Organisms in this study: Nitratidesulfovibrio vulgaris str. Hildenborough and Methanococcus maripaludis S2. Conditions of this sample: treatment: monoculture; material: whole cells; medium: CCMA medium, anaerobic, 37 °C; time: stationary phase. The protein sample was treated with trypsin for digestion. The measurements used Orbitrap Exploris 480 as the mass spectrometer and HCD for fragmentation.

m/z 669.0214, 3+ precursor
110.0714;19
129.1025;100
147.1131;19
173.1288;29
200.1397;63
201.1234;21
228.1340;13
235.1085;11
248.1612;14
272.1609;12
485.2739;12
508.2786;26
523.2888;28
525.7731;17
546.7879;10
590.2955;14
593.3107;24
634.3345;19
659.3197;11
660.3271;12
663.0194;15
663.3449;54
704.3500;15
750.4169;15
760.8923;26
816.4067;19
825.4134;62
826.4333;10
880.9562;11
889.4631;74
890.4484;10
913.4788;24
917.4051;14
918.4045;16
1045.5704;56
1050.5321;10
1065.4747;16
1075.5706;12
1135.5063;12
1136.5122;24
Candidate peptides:
- NLKEIVEEHYNKPYTK (99%)
Modified residues: none | Calculated monoisotopic mass: 2004.0316 Da | Error: +5.3 ppm | Share of listed intensity explained: 68% | Backbone bonds with an ion: 11 of 15 | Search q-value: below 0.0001 | Measured neutral mass: 2004.042 Da | Order taken from the database: N1-L2, V6-E7, N11-K12, P13-Y14
Fragment annotation: {"129.1025": "y(1)-H2O", "889.4631": "y(14)++", "200.1397": "a(2)", "825.4134": "y(13)++", "663.3449": "p-NH3+++", "508.2786": "y(4)", "760.8923": "y(12)++", "593.3107": "y(14)+++", "913.4788": "y(7)", "147.1131": "y(1)", "110.0714": "imm. H", "816.4067": "y(13)-H2O++", "525.7731": "y(8)++", "704.3500": "y(11)++", "750.4169": "y(6)", "663.0194": "p-H2O+++", "248.1612": "y(2)", "590.2955": "y(9)++", "228.1340": "b(2)", "485.2739": "b(4)", "880.9562": "y(14)-NH3++", "546.7879": "b(9)++", "1050.5321": "y(8)"}